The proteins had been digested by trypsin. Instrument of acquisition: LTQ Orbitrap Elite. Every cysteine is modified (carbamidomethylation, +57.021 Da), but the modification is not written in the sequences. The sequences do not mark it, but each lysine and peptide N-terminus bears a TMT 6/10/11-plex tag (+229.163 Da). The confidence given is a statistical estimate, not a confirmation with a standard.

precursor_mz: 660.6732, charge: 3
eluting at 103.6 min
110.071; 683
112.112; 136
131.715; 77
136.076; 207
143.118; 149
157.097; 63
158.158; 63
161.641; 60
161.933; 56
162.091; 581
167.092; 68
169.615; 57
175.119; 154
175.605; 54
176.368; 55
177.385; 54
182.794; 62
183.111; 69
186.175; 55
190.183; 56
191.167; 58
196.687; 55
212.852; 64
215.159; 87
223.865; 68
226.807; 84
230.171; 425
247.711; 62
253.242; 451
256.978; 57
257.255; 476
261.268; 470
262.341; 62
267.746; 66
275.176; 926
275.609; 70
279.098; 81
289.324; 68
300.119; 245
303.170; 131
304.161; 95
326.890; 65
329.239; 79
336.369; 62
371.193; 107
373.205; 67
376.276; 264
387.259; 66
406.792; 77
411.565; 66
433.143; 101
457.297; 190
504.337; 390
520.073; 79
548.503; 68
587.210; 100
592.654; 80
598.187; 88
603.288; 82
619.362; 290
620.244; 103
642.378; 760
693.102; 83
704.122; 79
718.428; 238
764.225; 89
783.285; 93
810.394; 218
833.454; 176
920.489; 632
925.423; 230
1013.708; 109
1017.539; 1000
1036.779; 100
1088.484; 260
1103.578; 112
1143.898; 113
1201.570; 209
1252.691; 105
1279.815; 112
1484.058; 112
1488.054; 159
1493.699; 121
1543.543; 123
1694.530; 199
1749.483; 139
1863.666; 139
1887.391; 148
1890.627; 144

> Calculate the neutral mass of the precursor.
From (m/z − 1.00728) × 3 we get 1978.998 Da.

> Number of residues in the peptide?
The peptide is 14 residues long.

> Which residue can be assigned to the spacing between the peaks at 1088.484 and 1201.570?
Difference 113.086, in line with leucine or isoleucine (L/I) (residue mass 113.084).

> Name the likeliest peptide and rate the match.
VQQGHIYDLYTEER
Certainty: confident, 99%
Close rivals: none close

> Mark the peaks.
ion	m/z
immonium H	110.07
immonium Y	136.08
y1	175.12
tag ion	230.17
y2	304.16
b1	329.24
b2	457.30
b4	642.38
y6	810.39
y7	925.42
y8	1088.48
y9	1201.57

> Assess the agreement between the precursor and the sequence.
Since the calculated m/z is 660.6723, the error works out to +1.3 ppm.

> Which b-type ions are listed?
b1, b2 and b4.

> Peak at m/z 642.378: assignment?
Assignment for m/z 642.378: b4, i.e. the first 4 residues (VQQG), charge 1+.

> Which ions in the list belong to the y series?
y1, y2, y6, y7, y8 and y9.